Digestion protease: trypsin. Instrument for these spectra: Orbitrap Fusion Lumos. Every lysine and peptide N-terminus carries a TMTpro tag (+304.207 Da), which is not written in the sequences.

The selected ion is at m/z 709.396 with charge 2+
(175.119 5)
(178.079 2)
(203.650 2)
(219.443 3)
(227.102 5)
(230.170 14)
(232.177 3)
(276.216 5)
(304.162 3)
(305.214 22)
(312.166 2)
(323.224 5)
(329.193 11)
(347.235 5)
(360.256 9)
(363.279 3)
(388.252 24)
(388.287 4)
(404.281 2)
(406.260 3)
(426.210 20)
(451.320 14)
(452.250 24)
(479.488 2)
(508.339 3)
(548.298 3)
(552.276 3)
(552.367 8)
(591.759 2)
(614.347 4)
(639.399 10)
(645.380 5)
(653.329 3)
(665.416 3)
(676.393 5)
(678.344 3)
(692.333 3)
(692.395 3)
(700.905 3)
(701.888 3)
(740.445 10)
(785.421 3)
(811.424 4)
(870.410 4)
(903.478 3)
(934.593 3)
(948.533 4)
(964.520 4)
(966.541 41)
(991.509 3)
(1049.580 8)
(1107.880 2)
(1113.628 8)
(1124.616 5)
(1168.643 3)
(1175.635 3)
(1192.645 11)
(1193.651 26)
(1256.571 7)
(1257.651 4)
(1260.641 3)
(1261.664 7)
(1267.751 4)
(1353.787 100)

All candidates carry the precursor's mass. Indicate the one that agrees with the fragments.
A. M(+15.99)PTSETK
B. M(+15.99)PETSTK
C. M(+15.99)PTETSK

B, namely M(+15.99)PETSTK.

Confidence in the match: very strong, 98%
Marked peaks:
* 305.214 = intact tag
* 451.320 = y_1+
* 452.250 = b_1+
* 552.367 = y_2+
* 614.347 = b_3-CH4SO+
* 639.399 = y_3+
* 678.344 = b_3+
* 740.445 = y_4+
* 903.478 = b_6-CH4SO+
* 948.533 = y_6-H2O+
* 966.541 = y_6+